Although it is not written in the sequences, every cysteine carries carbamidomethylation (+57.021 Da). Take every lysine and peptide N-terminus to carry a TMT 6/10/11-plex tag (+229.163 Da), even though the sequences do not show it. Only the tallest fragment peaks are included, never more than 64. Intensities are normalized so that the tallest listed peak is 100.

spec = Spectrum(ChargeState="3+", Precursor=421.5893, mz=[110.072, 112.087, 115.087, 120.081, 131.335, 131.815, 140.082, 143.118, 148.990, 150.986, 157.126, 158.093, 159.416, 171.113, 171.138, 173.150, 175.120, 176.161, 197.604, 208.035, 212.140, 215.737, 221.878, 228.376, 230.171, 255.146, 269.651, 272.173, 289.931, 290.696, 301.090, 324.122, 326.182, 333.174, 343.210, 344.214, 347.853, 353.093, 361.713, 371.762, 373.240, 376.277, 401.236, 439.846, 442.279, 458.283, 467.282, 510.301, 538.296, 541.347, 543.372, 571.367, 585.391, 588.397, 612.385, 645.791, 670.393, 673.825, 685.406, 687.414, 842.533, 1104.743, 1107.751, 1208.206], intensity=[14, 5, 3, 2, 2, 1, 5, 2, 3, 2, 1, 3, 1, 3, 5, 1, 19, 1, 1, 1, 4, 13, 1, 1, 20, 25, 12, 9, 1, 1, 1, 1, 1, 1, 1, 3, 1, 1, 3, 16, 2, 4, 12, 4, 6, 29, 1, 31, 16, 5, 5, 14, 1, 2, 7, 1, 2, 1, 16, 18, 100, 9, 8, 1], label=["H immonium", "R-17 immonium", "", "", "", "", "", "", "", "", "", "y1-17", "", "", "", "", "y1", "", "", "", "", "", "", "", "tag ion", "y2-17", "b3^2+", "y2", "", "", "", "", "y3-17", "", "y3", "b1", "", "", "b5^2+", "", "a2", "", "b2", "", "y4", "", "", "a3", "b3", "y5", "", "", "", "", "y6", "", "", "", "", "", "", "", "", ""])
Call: NGHLAVVAPR
Estimated probability: 99%
Modifications: only the fixed ones; Calculated mass: 1261.7458 Da; Precursor error: +0.2 ppm; Explained intensity: 40%; Backbone bonds with an ion: 9 of 9; From protein: Unconventional myosin-Ic (MYO1C, O00159); Stretches of unproven order: none

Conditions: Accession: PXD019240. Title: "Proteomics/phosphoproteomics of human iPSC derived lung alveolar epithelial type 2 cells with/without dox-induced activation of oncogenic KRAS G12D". The analysed material came from Homo sapiens. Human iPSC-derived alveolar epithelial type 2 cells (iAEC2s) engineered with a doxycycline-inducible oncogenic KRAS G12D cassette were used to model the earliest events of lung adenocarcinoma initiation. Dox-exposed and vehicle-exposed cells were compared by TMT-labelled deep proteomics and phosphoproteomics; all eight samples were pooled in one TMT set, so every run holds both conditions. Experimental condition: strain: iPSC line with NKX2-1 GFP and SFTPC tdTomato reporters; material: iPSC-derived alveolar epithelial type 2 cells; genotype: doxycycline-inducible KRAS G12D in AAVS1; extract: whole proteome; tmt mix: doxycycline vs vehicle. The protease used was trypsin. Acquired on Q Exactive HF-X. The software merged each recognised isotope cluster into one peak at charge 1.